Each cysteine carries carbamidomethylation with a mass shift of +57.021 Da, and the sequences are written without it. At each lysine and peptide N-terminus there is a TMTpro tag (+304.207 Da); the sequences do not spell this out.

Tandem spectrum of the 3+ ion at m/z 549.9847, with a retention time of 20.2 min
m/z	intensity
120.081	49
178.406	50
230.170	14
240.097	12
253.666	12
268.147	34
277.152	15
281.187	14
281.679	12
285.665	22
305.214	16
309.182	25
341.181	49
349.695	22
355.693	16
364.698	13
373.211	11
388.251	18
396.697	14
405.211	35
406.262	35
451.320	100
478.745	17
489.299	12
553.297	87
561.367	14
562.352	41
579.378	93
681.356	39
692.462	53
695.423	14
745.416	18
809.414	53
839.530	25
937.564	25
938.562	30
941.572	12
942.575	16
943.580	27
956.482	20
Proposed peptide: TM(ox)QQFLQK, probability 99%
Molecular formula: C61[13C]14H124N14[15N]4O20S
Calculated monoisotopic mass: 1646.9311 Da
Precursor mass error: +0.7 ppm
Explained intensity: 56%
Bonds covered: 7 of 7
Source protein: Protein FAM50A (FAM50A, Q14320)
Taxon: Homo sapiens
Neutral mass: 1646.932 Da
Cleavage: one end was not made by the enzyme
Order taken from the database: none
Ion assignments: immonium F at 120.081, y2-NH3²⁺ at 281.679, tag ion at 305.214, b1 at 406.262, y1 at 451.320, b2-CH4SO at 489.299, b2 at 553.297, y2-H2O at 561.367, y2-NH3 at 562.352, y2 at 579.378, b3 at 681.356, y3 at 692.462, b4-CH4SO at 745.416, b4 at 809.414, y4 at 839.530, b5 at 956.482

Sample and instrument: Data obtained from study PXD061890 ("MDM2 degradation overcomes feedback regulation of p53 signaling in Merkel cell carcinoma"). organism=Homo sapiens. Protease: trypsin. Acquisition: HCD on Orbitrap Fusion Lumos.